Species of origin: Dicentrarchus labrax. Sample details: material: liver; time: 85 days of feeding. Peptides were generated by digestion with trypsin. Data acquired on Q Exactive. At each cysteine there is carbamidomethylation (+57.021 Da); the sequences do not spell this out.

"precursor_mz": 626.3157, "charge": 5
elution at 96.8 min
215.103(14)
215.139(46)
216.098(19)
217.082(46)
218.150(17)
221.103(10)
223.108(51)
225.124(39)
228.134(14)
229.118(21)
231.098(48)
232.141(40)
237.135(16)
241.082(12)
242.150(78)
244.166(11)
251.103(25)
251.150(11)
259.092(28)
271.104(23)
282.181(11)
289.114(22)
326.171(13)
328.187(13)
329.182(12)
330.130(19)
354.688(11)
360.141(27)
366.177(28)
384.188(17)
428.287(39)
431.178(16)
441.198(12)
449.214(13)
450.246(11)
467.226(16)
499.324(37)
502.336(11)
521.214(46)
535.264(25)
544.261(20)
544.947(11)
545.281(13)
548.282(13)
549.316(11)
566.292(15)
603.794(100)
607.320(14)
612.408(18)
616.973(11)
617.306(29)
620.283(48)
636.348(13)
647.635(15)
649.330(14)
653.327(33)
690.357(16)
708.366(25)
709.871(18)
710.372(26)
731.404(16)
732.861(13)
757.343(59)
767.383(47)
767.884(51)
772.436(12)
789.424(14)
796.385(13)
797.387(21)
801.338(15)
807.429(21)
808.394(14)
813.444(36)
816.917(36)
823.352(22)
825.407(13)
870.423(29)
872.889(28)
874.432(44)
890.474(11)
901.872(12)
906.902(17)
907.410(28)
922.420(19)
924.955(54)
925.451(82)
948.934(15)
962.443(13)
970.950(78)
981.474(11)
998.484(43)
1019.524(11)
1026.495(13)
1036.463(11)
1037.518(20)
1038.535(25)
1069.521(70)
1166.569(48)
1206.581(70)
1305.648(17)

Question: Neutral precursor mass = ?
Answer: 3126.542 Da, i.e. (m/z − 1.00728) × 5.

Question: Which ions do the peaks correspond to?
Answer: 215.103 [int DV], 215.139 [int IT], 217.082 [int TD], 225.124 [b2-NH3], 228.134 [int QV], 229.118 [int VE], 231.098 [int TE], 232.141 [y2], 237.135 [int VH], 241.082 [int EE-H2O], 242.150 [b2], 251.150 [int LH], 259.092 [int EE], 328.187 [int VDL], 330.130 [int DVD], 354.688 [b6 2+], 360.141 [int TEE], 366.177 [int VEH], 431.178 [int TDVD], 450.246 [int HAQL], 467.226 [int VEHT], 521.214 [y4], 535.264 [y9 2+], 544.947 [y14 3+], 545.281 [y14 3+ M+1], 603.794 [y10 2+], 607.320 [b5], 616.973 [y16 3+], 620.283 [y5], 653.327 [y11 2+], 690.357 [b6-H2O], 708.366 [b6], 709.871 [y12 2+], 710.372 [y12 2+ M+1], 757.343 [y6], 767.383 [y13 2+], 767.884 [y13 2+ M+1], 789.424 [b7-H2O], 807.429 [b7], 816.917 [y14 2+], 870.423 [y7], 874.432 [y15 2+], 890.474 [b8-H2O], 924.955 [y16 2+], 925.451 [y16 2+ M+1], 998.484 [y8], 1019.524 [b9-H2O], 1037.518 [b9], 1069.521 [y9], 1166.569 [b10], 1206.581 [y10], 1305.648 [y11]

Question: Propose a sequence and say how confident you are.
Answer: LQVEHTVTEEITDVDLVHAQLHVCEGR (prob. 0.99)

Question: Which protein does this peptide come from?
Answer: Pyruvate carboxylase (LOC127379184, A0A8C4HME9), residues 347 to 373.

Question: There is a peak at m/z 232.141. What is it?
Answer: The ion at m/z 232.141 is y2, corresponding to the last 2 residues (GR), charge 1+.

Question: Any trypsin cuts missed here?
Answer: No.